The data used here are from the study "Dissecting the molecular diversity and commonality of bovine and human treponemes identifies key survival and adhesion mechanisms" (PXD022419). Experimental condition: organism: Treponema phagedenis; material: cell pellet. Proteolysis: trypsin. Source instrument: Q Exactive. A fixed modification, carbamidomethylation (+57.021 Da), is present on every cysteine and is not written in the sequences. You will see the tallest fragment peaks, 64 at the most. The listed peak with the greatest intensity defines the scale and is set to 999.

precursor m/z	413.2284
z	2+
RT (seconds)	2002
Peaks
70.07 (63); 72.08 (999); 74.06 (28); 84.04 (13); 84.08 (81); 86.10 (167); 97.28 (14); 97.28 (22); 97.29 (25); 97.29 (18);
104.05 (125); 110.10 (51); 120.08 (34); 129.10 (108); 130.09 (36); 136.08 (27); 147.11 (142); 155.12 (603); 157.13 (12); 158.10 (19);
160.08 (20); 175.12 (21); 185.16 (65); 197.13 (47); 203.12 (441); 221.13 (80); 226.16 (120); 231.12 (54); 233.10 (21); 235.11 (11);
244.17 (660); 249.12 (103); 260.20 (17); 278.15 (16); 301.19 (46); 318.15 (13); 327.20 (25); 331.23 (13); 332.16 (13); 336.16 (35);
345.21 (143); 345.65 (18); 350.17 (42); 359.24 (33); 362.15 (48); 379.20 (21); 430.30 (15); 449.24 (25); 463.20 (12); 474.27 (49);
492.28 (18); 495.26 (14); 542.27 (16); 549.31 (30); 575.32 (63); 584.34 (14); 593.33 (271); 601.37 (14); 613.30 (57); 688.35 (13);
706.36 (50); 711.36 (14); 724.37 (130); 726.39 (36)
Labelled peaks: 72.08 [immonium V], 74.06 [immonium T], 84.08 [immonium K-NH3], 86.10 [immonium L/I], 104.05 [immonium M], 129.10 [y1-H2O], 130.09 [y1-NH3], 136.08 [immonium Y], 147.11 [y1], 185.16 [a2], 278.15 [y2], 318.15 [int AYT-H2O], 336.16 [int AYT], 379.20 [y3], 449.24 [int LAYT], 542.27 [y4], 613.30 [y5], 726.39 [y6]
Call: VLAYTMK (good)
Mods: none; Elemental formula: C38H64N8O10S; Mass error: -5.3 ppm; Bonds covered: 6 of 6; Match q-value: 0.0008; Neutral mass: 824.442 Da
Likely interfering peptide: VMTFTPK/2 at m/z 412.22, with 231.12 [b2], 244.17 [y2], 345.21 [y3], 492.28 [y4], 593.33 [y5], 724.37 [y6]